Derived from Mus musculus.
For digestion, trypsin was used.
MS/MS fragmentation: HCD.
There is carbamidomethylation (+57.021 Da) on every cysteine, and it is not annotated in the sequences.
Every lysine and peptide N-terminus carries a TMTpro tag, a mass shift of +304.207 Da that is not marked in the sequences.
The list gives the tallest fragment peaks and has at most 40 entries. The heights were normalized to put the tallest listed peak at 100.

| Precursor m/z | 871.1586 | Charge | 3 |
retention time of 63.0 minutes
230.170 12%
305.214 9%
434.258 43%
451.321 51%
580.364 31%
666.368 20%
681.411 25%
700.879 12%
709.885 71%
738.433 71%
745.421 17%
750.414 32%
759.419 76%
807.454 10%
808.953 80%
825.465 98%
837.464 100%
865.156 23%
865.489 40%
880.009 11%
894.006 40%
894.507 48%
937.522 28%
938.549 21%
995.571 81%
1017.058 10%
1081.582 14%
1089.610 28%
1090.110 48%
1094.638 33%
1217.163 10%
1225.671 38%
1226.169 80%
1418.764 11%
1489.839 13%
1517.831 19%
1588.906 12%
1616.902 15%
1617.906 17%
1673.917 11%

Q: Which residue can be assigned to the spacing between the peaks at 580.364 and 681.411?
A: Between the peaks lies a gap of 101.047, matching threonine (T), for which the residue mass is 101.048.

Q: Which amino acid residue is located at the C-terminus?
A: Lysine (K).

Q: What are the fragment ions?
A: b13++ = 837.464, y5+ = 825.465, y7+ = 995.571, b12++ = 808.953, b11++ = 759.419, b10++ = 709.885, y4+ = 738.433, y1+ = 451.321, y18++ isotope = 1090.110, b14++ isotope = 894.507, b1+ = 434.258, p-NH3+++ = 865.489, b14++ = 894.006, y8+ = 1094.638, b11-H2O++ = 750.414, y2+ = 580.364, y18++ = 1089.610, b15++ = 937.522, y3+ = 681.411, p-H2O+++ = 865.156, y6+ = 938.549, b9++ = 666.368, b11+ = 1517.831, b12+ isotope = 1617.906, b12+ = 1616.902, a11+ = 1489.839, a12+ = 1588.906, b10-H2O++ = 700.879, b13+ = 1673.917, b10+ = 1418.764, y5-H2O+ = 807.454, whole tag = 305.214

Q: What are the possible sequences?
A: EPRPPSYTVSVVGLSGTEK
Conf.: 0.99
Not ruled out: none close

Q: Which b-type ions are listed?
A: b1, b9, b10, b11, b12, b13, b14 and b15.

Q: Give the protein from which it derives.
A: Rho GTPase-activating protein 5 (Arhgap5, P97393), residues 7 to 25.

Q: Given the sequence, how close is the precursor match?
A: m/z (calc) = 871.1577; error = +1.0 ppm.

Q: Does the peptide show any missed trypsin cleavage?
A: The peptide contains none.